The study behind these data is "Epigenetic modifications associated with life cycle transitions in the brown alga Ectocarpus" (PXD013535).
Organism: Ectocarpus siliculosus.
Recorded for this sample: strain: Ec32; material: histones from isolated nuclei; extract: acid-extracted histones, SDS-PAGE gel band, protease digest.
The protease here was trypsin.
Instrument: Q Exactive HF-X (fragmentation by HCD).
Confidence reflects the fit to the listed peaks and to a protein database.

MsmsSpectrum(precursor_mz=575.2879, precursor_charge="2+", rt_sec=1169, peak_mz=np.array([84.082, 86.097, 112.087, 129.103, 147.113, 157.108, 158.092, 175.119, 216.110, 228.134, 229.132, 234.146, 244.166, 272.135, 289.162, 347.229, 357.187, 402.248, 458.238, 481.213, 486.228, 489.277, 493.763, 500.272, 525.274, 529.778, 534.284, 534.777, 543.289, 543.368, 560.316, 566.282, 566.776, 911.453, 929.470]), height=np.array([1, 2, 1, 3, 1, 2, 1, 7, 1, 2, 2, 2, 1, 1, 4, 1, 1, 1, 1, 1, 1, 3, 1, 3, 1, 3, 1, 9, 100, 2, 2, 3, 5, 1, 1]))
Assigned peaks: 175.119 (y1 +R), 357.187 (b3 +RAE), 486.228 (b4 +E), 157.108 (y1-H2O), 158.092 (y1-NH3), 229.132 (y2-NH3), 929.470 (y9-CH4SO), 911.453 (b9-CH4SO), 458.238 (a4), 543.289 (precursor-CH4SO^2+), 566.282 (precursor-H2O^2+), 566.776 (precursor-NH3^2+), 86.097 (imm. L/I), 112.087 (imm. R-NH3)
Hits:
1. RAEEM[Oxidation]SAIAR: fairly high, 90%
Chemical formula: C45H80N16O17S | Theoretical neutral mass: 1148.5608 Da | Protein match: NAD(P)-binding domain-containing protein (Esi_0120_0054, D7FIH3) | Location: 212-221 | Species: Ectocarpus siliculosus | Order not fixed by the main ion series: R1-E3, M5-A9